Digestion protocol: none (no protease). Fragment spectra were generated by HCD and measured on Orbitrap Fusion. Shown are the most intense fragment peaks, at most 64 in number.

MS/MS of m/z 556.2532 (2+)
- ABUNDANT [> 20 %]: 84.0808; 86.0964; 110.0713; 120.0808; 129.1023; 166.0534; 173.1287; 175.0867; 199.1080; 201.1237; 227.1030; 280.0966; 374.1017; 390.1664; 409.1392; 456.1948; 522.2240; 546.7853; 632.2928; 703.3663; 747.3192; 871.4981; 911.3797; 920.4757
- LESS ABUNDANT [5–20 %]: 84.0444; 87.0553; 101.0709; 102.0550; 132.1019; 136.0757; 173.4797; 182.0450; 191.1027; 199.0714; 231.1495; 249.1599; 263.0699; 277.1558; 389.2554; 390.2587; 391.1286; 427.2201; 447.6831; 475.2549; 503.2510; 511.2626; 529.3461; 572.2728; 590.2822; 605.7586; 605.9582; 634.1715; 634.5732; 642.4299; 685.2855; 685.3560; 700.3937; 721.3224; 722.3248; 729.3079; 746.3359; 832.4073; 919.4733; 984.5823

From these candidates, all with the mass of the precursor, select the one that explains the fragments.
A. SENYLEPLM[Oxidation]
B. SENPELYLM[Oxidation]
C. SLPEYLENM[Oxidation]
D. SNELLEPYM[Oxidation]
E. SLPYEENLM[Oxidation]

C

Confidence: firm
Interpreted peaks:
* 84.0444 = immonium E-H2O
* 86.0964 = immonium L/I
* 87.0553 = immonium N
* 102.0550 = immonium E
* 136.0757 = immonium Y
* 166.0534 = y1
* 173.1287 = a2
* 201.1237 = b2
* 263.0699 = y2-NH3
* 280.0966 = y2
* 390.1664 = internal-PEY
* 391.1286 = y3-H2O
* 409.1392 = y3
* 427.2201 = b4
* 503.2510 = internal-LPEY
* 522.2240 = y4
* 572.2728 = b5-H2O
* 590.2822 = b5
* 632.2928 = internal-PEYLE
* 685.2855 = y5
* 685.3560 = b6-H2O
* 703.3663 = b6
* 746.3359 = internal-PEYLEN
* 832.4073 = b7
* 911.3797 = y7